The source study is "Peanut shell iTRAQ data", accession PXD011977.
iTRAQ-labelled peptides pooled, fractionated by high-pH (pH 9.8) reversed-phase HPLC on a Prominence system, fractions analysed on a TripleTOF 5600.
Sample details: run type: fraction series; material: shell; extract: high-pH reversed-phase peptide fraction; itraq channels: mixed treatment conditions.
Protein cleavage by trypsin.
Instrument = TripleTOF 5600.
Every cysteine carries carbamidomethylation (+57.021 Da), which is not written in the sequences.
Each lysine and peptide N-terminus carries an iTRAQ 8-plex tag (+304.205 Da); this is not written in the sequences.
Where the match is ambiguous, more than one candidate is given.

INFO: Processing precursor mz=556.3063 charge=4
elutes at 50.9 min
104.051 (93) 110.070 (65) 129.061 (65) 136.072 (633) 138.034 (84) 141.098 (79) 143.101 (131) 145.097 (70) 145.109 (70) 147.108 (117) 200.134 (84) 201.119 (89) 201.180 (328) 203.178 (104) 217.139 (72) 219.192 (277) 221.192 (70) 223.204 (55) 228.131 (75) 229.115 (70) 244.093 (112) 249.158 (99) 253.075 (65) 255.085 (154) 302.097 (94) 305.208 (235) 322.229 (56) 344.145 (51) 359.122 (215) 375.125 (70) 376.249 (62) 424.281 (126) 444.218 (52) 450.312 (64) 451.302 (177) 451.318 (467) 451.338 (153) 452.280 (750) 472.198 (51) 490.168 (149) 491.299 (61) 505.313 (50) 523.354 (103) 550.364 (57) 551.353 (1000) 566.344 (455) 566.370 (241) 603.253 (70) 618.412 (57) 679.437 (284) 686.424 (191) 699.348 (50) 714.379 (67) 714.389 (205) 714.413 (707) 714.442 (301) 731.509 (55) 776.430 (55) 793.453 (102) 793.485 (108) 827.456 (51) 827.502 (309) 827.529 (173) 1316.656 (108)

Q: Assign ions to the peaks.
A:
- 451.318: y1
- 566.344: y2
- 679.437: y3
- 793.485: y4
- 452.280: b1
- 551.353: b2
- 714.413: b3
- 827.502: b4
- 1316.656: b9
- 424.281: a1
- 523.354: a2
- 686.424: a3
- 244.093: int(GAD)
- 302.097: int(ADD)
- 344.145: int(DDI)
- 359.122: int(GADD)
- 104.051: imm(M)

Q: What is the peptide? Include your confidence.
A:
* FVYLMGADDINLDK	99%